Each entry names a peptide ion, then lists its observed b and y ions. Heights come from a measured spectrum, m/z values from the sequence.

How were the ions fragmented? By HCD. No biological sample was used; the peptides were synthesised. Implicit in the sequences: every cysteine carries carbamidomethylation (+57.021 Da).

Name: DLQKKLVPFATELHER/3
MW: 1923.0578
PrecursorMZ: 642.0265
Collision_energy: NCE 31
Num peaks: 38
175.12 25 y1
221.11 7 y3^2
229.12 29 b2
277.66 8 y4^2
304.16 14 y2
342.18 5 y5^2
357.18 16 b3
363.73 3 b6^2
392.70 27 y6^2
413.26 11 b7^2
428.22 14 y7^2
441.22 42 y3
461.79 4 b8^2
485.27 4 b4
501.75 8 y8^2
535.32 6 b9^2
550.28 100 y9^2
554.30 56 y4
570.84 6 b10^2
599.81 6 y10^2
613.37 11 b5
621.37 3 b11^2
683.35 33 y5
685.89 5 b12^2
720.40 8 y12^2
726.45 15 b6
742.43 2 b13^2
784.39 62 y6
810.96 1 b14^2
825.52 39 b7
848.48 2 y14^2
855.43 63 y7
1002.50 25 y8
1069.64 2 b9
1099.55 40 y9
1140.68 3 b10
1198.62 2 y10
1311.71 2 y11

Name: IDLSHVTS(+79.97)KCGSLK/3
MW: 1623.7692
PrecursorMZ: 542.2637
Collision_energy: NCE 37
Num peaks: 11
147.11 100 y1
229.12 68 b2
260.20 21 y2
347.23 7 y3
404.25 23 y4
564.28 37 y5
598.78 14 y10^2
642.29 8 y11^2
665.36 10 b6
692.38 15 y6
756.35 8 y13^2

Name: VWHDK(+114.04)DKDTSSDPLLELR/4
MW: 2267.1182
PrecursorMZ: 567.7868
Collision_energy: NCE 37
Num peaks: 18
175.12 22 y1
265.67 2 y4^2
286.15 7 b2
288.20 44 y2
370.74 6 y6^2
417.25 35 y3
423.21 10 b3
530.33 100 y4
538.24 5 b4
569.77 2 b8^2
620.29 3 b9^2
643.41 26 y5
663.81 3 b10^2
740.47 14 y6
764.84 13 b12^2
813.36 2 b13^2
1023.50 2 b7
1138.53 2 b8

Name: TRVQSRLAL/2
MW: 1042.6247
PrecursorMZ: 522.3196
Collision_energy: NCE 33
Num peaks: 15
132.10 26 y1
203.14 31 y2
258.16 23 b2
316.22 3 y3
357.22 9 b3
364.71 61 b6^2
421.25 14 b7^2
456.77 37 b8^2
471.80 20 y8^2
472.32 7 y4
485.28 21 b4
559.36 28 y5
572.32 4 b5
687.41 50 y6
786.48 100 y7

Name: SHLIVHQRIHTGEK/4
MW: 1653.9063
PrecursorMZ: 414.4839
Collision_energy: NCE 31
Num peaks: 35
147.11 23 y1
167.09 12 y3^2
217.62 2 y4^2
225.10 100 b2
276.16 4 y2
286.15 1 y5^2
324.52 2 b8^3
333.18 13 y3
338.18 45 b3
344.20 3 b6^2
369.20 17 y9^3
402.22 12 y10^3
407.90 6 b10^3
420.74 6 y7^2
434.22 20 y4
439.92 9 y11^3
441.59 3 b11^3
451.27 25 b4
460.59 7 b12^3
477.61 17 y12^3
484.77 37 y8^2
486.28 10 b8^2
503.61 10 b13^3
523.30 7 y13^3
542.82 3 b9^2
550.33 11 b5
553.30 51 y9^2
571.28 5 y5
602.83 47 y10^2
611.35 4 b10^2
659.37 14 y11^2
684.37 2 y6
690.39 1 b12^2
715.91 2 y12^2
968.53 5 y8

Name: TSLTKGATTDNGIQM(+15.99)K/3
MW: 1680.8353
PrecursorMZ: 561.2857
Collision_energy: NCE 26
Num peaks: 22
147.11 11 y1
189.09 50 b2
294.15 16 y2
411.19 10 y7^2
422.21 17 y3
461.72 5 y8^2
488.75 5 b10^2
512.24 5 y9^2
535.29 4 y4
574.28 6 b12^2
592.31 34 y5
640.32 6 y12^2
659.37 7 b7
690.84 30 y13^2
706.36 29 y6
747.39 100 y14^2
760.42 7 b8
790.90 32 y15^2
821.38 30 y7
922.43 13 y8
976.49 6 b10
1147.56 5 b12

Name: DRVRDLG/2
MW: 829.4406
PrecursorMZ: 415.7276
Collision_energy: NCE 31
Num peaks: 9
189.12 3 y2
264.16 15 b4^2
272.14 5 b2
321.67 86 b5^2
358.21 100 y6^2
371.20 2 b3
378.21 6 b6^2
460.25 9 y4
559.32 19 y5